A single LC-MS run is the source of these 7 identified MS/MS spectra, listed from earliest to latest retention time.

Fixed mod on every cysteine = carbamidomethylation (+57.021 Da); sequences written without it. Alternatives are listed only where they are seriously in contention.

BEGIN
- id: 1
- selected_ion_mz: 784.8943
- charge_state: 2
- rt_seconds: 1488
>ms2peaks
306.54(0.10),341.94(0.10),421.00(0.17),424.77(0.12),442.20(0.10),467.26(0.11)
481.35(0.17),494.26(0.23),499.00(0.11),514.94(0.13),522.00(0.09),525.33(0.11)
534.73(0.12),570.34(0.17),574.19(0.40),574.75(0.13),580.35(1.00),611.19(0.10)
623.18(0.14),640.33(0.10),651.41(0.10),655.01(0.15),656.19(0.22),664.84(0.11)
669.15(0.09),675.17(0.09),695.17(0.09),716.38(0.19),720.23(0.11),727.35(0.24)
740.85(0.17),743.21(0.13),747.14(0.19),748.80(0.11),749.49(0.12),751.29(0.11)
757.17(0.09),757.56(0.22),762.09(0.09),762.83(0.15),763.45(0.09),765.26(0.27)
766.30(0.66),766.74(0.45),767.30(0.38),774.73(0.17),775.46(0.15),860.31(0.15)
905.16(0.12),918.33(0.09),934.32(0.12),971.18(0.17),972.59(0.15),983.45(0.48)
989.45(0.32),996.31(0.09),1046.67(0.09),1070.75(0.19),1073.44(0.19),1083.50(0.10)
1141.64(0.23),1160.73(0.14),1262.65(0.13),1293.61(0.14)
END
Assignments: 481.35 = b6-H2O | 580.35 = y6 | 651.41 = y7 | 918.33 = b11 | 983.45 = y11 | 989.45 = b12 | 1141.64 = y13 | 1262.65 = b15-H2O
Peptide: TPSAAASGSSTAPPPAAK
Confidence: 0.90
Precursor neutral mass: 1567.774 Da

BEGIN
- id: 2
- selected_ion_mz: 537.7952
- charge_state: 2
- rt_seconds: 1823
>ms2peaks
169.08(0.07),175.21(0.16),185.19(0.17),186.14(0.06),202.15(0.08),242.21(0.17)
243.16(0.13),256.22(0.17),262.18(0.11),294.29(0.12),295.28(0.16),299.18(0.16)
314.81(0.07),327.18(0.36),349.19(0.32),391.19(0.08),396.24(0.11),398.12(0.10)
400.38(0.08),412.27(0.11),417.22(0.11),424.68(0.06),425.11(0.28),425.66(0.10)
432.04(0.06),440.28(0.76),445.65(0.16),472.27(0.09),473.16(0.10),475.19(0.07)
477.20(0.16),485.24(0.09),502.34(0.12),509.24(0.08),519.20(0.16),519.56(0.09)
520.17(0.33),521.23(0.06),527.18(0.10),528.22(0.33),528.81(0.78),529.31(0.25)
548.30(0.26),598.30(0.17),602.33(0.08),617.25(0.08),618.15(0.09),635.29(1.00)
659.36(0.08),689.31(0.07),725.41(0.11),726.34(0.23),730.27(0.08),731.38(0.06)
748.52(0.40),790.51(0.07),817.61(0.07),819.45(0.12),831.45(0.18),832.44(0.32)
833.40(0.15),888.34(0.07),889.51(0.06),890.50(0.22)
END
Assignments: 175.21 = y1 | 185.19 = b2 | 256.22 = b3 | 262.18 = y2 | 299.18 = a4 | 327.18 = b4 | 349.19 = y3 | 412.27 = a5 | 440.28 = b5 | 477.20 = y4 | 509.24 = b6-H2O | 527.18 = b6 | 528.81 = p-H2O^2+ | 548.30 = y5 | 598.30 = b7 | 635.29 = y6 | 726.34 = b8 | 748.52 = y7 | 819.45 = y8 | 890.50 = y9
Peptide: IAAAISAQSSR
Confidence: 0.99
Precursor neutral mass: 1073.576 Da

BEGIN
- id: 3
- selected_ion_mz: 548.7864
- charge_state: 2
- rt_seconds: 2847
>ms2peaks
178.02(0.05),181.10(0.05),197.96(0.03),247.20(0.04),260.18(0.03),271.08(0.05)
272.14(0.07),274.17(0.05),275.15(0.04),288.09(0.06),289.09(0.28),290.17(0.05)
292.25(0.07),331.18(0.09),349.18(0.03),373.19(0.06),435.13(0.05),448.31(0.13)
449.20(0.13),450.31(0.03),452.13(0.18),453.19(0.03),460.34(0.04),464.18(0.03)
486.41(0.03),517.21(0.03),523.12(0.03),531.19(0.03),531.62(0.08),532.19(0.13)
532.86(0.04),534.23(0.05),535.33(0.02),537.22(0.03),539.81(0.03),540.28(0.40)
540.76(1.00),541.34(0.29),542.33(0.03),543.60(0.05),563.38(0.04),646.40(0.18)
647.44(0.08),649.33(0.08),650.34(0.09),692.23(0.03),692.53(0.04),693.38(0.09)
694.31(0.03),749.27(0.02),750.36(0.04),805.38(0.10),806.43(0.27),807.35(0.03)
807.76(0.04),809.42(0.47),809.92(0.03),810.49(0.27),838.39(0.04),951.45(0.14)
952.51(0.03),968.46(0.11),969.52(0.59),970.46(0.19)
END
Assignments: 274.17 = b2-H2O | 292.25 = b2 | 331.18 = y3-H2O | 349.18 = y3 | 448.31 = y4 | 517.21 = b4-NH3 | 534.23 = b4 | 540.28 = p-H2O^2+ | 540.76 = p-NH3^2+ | 563.38 = y5 | 649.33 = b5 | 805.38 = y7 | 951.45 = y8-NH3 | 952.51 = y8-NH3 iso1 | 968.46 = y8
Peptide: KYLEDVMAK
Confidence: 0.90
Precursor neutral mass: 1095.558 Da

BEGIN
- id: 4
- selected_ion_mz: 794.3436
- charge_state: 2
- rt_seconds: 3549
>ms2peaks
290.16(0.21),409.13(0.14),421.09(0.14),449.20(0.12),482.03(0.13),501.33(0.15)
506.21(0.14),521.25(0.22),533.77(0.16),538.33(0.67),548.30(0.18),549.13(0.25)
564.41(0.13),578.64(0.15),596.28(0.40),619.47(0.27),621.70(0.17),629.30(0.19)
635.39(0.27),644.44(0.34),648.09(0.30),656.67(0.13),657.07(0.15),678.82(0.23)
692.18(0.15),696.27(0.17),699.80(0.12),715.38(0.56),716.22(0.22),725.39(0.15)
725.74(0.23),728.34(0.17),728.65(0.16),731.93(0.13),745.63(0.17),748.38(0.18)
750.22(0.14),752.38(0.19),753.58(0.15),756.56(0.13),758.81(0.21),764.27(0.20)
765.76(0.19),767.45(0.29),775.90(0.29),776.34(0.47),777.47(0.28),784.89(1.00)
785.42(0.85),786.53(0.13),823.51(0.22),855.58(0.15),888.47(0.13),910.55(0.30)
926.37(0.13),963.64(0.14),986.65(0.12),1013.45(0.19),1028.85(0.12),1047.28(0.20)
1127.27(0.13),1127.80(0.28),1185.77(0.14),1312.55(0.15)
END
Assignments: 501.33 = b5-NH3 | 506.21 = y4 | 564.41 = y10^2+ | 635.39 = y5 | 657.07 = y12^2+ | 748.38 = b7-NH3 | 784.89 = p-H2O^2+ | 823.51 = y7 | 910.55 = y8 | 1312.55 = y12
Peptide: QFGQGCSSTEMSIR
Confidence: 0.90
Precursor neutral mass: 1586.673 Da

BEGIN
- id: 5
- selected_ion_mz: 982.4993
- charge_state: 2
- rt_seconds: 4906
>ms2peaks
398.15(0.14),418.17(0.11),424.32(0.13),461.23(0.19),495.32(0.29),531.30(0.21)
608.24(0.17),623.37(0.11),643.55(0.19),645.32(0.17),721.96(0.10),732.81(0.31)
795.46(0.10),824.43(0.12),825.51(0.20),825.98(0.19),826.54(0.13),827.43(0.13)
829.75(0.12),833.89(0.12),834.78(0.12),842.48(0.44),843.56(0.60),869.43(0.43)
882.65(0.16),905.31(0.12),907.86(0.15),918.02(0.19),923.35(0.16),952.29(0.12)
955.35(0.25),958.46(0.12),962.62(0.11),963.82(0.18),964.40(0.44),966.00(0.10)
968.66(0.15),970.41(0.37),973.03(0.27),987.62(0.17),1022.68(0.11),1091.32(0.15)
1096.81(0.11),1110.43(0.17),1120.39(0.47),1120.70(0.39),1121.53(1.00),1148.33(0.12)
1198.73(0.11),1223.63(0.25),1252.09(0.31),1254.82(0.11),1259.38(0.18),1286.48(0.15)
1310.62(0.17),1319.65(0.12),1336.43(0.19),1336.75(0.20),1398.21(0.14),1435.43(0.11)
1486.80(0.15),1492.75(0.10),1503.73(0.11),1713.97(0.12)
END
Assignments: 461.23 = y4 | 645.32 = y6 | 825.98 = y16^2+ | 869.43 = y17^2+ | 987.62 = y9 | 1319.65 = b13 | 1336.75 = y12 | 1435.43 = y13 | 1486.80 = b15-NH3 | 1503.73 = b15
Peptide: LLSSGAVM(ox)SDDNLALQVSK
Confidence: 0.90
Precursor neutral mass: 1962.984 Da

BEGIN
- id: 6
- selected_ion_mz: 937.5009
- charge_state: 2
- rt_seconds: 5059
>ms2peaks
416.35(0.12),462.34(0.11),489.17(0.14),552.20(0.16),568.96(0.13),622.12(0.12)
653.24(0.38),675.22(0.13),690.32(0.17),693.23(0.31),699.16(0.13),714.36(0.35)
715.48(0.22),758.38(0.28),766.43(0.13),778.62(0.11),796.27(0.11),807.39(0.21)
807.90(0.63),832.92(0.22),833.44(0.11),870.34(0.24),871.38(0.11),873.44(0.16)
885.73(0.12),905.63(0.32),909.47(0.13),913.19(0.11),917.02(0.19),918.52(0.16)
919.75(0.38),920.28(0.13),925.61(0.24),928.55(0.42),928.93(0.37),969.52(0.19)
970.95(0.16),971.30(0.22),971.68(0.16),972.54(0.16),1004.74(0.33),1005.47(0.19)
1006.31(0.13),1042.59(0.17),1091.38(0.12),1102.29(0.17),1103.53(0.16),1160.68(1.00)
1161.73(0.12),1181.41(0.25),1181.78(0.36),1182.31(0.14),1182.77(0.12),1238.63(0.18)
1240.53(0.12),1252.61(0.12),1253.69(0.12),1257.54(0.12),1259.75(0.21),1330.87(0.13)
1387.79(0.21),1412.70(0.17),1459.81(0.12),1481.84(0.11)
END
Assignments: 462.34 = y4 | 714.36 = b7 | 807.90 = y16^2+ | 870.34 = b9 | 871.38 = b9 iso1 | 905.63 = y9 | 928.55 = p-H2O^2+ | 969.52 = b10 | 1004.74 = y10 | 1160.68 = y12 | 1161.73 = y12 iso1 | 1238.63 = b13-H2O | 1259.75 = y13 | 1387.79 = y14 | 1412.70 = b15
Peptide: GAMVQQVGVVDTAGVTLTK
Confidence: 0.99
Precursor neutral mass: 1872.987 Da

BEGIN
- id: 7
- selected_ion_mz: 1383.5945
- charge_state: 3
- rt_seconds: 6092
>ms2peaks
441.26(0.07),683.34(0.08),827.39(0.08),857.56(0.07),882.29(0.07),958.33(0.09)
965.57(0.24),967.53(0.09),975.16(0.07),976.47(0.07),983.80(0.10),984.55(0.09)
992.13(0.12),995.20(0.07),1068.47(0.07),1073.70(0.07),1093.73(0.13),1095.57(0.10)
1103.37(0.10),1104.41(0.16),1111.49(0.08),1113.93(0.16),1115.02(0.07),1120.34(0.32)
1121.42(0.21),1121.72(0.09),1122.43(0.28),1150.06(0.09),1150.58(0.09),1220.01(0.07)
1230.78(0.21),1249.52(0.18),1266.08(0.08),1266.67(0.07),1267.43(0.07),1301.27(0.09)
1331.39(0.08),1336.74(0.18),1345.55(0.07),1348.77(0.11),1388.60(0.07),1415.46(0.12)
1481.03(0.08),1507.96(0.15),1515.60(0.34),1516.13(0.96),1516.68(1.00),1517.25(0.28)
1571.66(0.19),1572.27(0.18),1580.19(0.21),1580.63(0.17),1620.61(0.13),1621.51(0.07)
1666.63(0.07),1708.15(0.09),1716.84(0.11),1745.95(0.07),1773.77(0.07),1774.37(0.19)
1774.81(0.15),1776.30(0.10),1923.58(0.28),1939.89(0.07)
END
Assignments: 965.57 = y9 | 983.80 = y19^2+ | 992.13 = b8 | 1093.73 = y10 | 1103.37 = b9-NH3 | 1113.93 = y21^2+ | 1120.34 = b9 | 1121.42 = b9 iso1 | 1150.06 = y22^2+ | 1249.52 = y12 | 1345.55 = y37^3+ | 1415.46 = b25^2+ | 1515.60 = y29^2+ | 1620.61 = b14 | 1621.51 = b14 iso1 | 1773.77 = y33^2+
Peptide: DCNDVDCLQPGDCAACAPYAGCNPFAGVKPSTVYTVAK
Confidence: 0.90
Precursor neutral mass: 4147.762 Da

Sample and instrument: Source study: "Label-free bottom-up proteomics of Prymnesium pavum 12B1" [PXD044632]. Taxon: Prymnesium parvum. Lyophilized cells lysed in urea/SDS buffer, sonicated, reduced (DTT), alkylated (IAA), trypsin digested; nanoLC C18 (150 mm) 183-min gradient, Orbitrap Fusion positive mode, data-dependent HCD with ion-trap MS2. Recorded for this sample: strain: 12B1; material: lyophilized cell pellet; extract: tryptic peptides (urea/SDS lysate). For digestion, trypsin was used. The peptide ions were fragmented by CID; the mass spectrometer was Orbitrap Fusion. Fragment m/z values are accurate only to about 0.5.